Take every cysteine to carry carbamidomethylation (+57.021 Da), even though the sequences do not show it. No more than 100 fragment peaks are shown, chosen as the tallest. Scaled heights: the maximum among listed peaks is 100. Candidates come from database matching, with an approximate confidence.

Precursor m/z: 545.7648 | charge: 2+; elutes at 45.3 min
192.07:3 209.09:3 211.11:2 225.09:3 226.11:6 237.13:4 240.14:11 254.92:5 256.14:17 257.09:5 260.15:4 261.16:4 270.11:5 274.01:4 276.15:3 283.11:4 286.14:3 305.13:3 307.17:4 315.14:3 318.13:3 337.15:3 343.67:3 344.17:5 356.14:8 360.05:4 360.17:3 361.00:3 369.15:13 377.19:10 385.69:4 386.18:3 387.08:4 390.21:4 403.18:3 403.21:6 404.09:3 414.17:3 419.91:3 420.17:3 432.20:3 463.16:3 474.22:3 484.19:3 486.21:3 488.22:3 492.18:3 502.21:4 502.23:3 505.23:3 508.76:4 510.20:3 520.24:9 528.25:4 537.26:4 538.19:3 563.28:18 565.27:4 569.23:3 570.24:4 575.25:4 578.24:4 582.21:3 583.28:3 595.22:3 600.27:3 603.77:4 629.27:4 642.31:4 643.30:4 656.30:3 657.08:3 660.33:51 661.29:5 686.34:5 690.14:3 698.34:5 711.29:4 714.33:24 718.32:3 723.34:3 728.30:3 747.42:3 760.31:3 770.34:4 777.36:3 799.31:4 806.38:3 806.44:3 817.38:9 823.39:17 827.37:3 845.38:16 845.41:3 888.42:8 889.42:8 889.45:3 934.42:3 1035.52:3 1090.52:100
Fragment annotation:
| m/z | ion |
|---|---|
| 377.19 | y3 +MAR |
| 563.28 | y4 +W |
| 660.33 | y5 +P |
| 823.39 | y6 +Y |
| 528.25 | b4 |
| 714.33 | b5 +W |
| 845.38 | b6 +M |
| 360.17 | y3-NH3 |
| 643.30 | y5-NH3 |
| 414.17 | b3-NH3 |
| 827.37 | b6-H2O |
| 240.14 | a2 |
| 403.21 | a3 |
| 817.38 | a6 |
| 1090.52 | p |
| 486.21 | int. PWMA |
Proposed sequence: [Gln->pyro-Glu]-QRYPWMAR
How sure: confident
Modifications: cyclisation to pyroglutamate on the N-terminus | Mass error: -2.5 ppm | Bonds covered: 5 of 7 | Precursor neutral mass: 1089.515 Da | Order taken from the database: Q1-R2, A7-R8

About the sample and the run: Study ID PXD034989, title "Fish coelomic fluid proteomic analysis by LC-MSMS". Enzymatic digestion was performed using trypsin. Acquisition instrument: timsTOF Pro.